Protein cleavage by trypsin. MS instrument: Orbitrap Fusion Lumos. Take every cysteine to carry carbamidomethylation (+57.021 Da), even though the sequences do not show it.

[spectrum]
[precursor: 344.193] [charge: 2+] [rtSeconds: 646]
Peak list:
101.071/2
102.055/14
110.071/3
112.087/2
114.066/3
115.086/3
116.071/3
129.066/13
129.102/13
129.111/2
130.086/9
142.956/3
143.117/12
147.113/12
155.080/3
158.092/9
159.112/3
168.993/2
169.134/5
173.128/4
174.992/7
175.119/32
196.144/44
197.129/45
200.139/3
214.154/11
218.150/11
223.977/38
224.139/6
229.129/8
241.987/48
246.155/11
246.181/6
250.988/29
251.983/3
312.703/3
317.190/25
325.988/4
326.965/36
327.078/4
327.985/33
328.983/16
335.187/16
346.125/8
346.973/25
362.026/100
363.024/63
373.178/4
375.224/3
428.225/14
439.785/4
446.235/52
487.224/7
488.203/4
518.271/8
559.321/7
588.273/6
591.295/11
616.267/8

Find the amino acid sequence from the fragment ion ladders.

The precursor, m/z 344.193 with charge state 2+, has neutral mass 686.371 Da.

Series: y; read from: C-terminus; start: water plus a proton (19.018):
y1 175.119: +156.101 = R
y2 246.155: +71.036 = A
y3 317.190: +71.035 = A
y4 446.235: +129.045 = E
y5 559.321: +113.086 = L/I
The gap from the last y ion to the whole peptide (MH+) is 128.06, which corresponds to tentatively Q, or A + G, order unknown

These singly charged ions give only part of the sequence: {128.06}LEAAR. L = Leu or Ile.

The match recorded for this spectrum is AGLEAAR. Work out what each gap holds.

AG accounts for the 128.06 gap (calc. 128.059).
Whole peptide: calculated 686.371 Da, measured 686.371.

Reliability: confident
Peak annotations:
| m/z | ion |
|---|---|
| 101.071 | a2 |
| 102.055 | imm E |
| 112.087 | imm R-NH3 |
| 129.066 | b2 |
| 158.092 | y1-NH3 |
| 175.119 | y1 |
| 214.154 | a3 |
| 224.139 | b3-H2O |
| 229.129 | y2-NH3 |
| 246.155 | y2 |
| 317.190 | y3 |
| 335.187 | parent-H2O 2+ |
| 428.225 | y4-H2O |
| 446.235 | y4 |
| 559.321 | y5 |